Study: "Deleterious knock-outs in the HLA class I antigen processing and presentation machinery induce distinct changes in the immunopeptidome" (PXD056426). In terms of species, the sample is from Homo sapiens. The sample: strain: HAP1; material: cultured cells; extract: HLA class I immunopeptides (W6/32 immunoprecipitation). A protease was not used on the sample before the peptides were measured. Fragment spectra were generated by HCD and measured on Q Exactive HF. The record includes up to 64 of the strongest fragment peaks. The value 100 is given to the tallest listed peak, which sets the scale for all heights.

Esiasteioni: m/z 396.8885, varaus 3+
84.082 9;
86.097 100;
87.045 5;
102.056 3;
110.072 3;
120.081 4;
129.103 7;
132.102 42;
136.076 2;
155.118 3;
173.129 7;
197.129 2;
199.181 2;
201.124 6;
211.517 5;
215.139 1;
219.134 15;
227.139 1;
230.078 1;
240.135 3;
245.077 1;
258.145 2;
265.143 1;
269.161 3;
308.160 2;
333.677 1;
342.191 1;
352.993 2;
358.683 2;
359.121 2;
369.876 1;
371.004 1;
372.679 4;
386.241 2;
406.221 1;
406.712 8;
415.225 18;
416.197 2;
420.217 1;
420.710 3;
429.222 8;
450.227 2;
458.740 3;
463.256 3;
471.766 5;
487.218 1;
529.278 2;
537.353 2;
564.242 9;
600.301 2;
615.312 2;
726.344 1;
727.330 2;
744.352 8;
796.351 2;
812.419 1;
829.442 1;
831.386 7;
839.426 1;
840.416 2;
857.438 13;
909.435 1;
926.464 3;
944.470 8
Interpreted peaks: 132.102 y1 +L | 219.134 y2 +S | 258.145 b2 +KE | 386.241 b3 +K | 615.312 b5 +ND | 308.160 b5²⁺ | 744.352 b6 +E | 372.679 b6²⁺ | 857.438 b7 +I | 429.222 b7²⁺ | 529.278 b9²⁺ +LS | 201.124 y2-H2O | 240.135 b2-H2O | 726.344 b6-H2O | 727.330 b6-NH3 | 839.426 b7-H2O | 840.416 b7-NH3 | 420.217 b7-H2O²⁺ | 420.710 b7-NH3²⁺ | 829.442 a7 | 230.078 ND internal | 245.077 DE internal | 359.121 NDE internal | 487.218 EKND internal | 84.082 Imm-K-NH3 | 86.097 Imm-L/I | 102.056 Imm-E
Peptide call: KEKNDEILSL (confident)
Mods: none; Chemical formula: C51H89N13O19; Monoisotopic mass: 1187.6398 Da; Precursor mass error: +3.3 ppm; Matched intensity: 64%; From protein: Hyaluronan mediated motility receptor (HMMR, O75330); Organism: Homo sapiens; Neutral mass: 1187.644 Da; Order not fixed by the main ion series: K1-E2, N4-D5